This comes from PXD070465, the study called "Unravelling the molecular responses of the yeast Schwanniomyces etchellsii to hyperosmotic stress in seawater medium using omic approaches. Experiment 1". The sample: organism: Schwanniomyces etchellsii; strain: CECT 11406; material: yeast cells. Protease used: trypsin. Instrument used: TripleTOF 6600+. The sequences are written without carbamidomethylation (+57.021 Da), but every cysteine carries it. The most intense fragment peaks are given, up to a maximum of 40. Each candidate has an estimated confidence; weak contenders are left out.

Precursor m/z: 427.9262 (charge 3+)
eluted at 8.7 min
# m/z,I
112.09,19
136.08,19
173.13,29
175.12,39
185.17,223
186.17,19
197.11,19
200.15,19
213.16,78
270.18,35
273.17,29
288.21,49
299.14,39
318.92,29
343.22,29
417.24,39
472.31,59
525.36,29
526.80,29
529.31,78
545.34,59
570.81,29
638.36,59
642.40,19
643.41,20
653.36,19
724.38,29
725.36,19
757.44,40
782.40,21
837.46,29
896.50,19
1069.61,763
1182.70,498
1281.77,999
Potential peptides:
  VLGRVPDKELR - 0.98
Mods: none | Theoretical neutral mass: 1280.7565 Da | Matched intensity: 82% | Backbone bonds with an ion: 8 of 10 | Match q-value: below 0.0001 | Residues whose order the peaks leave open: R4-V5, P6-D7
Labelled peaks: 175.12 (y1 +R), 288.21 (y2 +L), 417.24 (y3 +E), 545.34 (y4 +K), 273.17 (y4²⁺), 1069.61 (y9), 1182.70 (y10 +L), 213.16 (b2 +VL), 270.18 (b3 +G), 525.36 (b5 +RV), 526.80 (y9-NH3²⁺), 185.17 (a2), 1281.77 (p), 112.09 (immonium R-NH3)